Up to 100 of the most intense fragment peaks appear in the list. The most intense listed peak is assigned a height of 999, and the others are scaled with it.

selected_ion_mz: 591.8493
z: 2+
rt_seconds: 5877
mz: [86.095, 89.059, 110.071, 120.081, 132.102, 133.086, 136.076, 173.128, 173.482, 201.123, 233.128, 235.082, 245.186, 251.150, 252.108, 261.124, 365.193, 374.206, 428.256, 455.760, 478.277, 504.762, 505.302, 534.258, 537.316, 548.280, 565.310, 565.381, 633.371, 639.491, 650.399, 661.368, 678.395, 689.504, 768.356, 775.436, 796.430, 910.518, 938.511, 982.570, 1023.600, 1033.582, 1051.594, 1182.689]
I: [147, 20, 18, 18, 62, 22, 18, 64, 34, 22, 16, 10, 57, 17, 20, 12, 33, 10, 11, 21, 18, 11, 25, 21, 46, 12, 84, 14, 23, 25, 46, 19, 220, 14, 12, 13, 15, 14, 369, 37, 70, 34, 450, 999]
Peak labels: 1182.69 is p, 1051.59 is b9, 938.51 is b8, 678.40 is b6, 86.10 is L/I immonium, 565.31 is b5, 1023.60 is a9, 173.13 is a2, 132.10 is y1, 245.19 is y2, 650.40 is a6, 537.32 is a5, 982.57 is y8, 1033.58 is b9-H2O, 365.19 is internal LNH, 505.30 is y4, 201.12 is b2, 252.11 is internal NH, 661.37 is b6-NH3, 136.08 is Y immonium, 478.28 is internal LLNH, 110.07 is H immonium, 251.15 is internal HL, 233.13 is internal PY-CO, 910.52 is a8, 775.44 is b7, 261.12 is internal PY, 548.28 is b5-NH3, 428.26 is b4, 374.21 is internal LPY
Top candidate: SLLNHLPYLI, 0.95
PTMs: none | Chemical formula: C57H91N13O14 | Mass error: +2.7 ppm | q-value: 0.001 | Precursor neutral mass: 1181.684 Da | Order not fixed by the main ion series: S1-L2, L3-N4

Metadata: Source organism: Homo sapiens. Sample preparation did not include digestion with a protease. Instrument for these spectra: Orbitrap Fusion.